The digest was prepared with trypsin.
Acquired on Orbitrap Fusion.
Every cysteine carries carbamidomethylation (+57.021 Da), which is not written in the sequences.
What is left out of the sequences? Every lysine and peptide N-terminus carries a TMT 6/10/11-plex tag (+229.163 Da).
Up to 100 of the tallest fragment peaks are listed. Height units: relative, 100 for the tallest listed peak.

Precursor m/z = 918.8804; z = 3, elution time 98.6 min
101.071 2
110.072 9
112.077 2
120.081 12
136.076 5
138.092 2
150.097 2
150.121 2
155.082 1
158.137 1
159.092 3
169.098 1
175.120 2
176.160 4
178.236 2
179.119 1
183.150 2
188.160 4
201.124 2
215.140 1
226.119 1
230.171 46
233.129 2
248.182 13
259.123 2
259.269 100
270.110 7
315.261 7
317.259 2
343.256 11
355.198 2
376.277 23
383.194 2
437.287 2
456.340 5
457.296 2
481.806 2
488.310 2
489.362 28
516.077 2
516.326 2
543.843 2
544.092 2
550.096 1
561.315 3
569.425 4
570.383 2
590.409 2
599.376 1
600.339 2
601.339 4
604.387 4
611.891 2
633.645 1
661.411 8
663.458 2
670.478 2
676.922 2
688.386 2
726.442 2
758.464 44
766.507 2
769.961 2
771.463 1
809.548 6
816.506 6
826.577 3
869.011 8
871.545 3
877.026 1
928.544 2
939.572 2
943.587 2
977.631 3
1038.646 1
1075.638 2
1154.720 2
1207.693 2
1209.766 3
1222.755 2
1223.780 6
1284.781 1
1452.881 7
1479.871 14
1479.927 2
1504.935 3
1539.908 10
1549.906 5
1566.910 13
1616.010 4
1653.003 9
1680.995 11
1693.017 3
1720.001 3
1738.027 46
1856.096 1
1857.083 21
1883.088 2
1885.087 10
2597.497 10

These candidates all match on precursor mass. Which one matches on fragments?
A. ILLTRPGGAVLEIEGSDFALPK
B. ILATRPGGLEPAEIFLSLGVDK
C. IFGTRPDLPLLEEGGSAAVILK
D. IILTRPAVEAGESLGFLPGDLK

D fits best.

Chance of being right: 99%
Annotated peaks: y1 at 376.277, y2 at 489.362, y3 at 604.387, y4 at 661.411, y5 at 758.464, y6 at 871.545, y8 at 1075.638, b1 at 343.256, b2 at 456.340, b3 at 569.425, b4 at 670.478, b5 at 826.577, b9^2 at 611.891, b12 at 1479.871, b13 at 1566.910, b15^2 at 869.011, b5-NH3 at 809.548, b7-NH3 at 977.631, b15-NH3 at 1720.001, a1 at 315.261, internal PGD at 270.110, internal LPGD at 383.194, F immonium at 120.081, whole tag at 230.171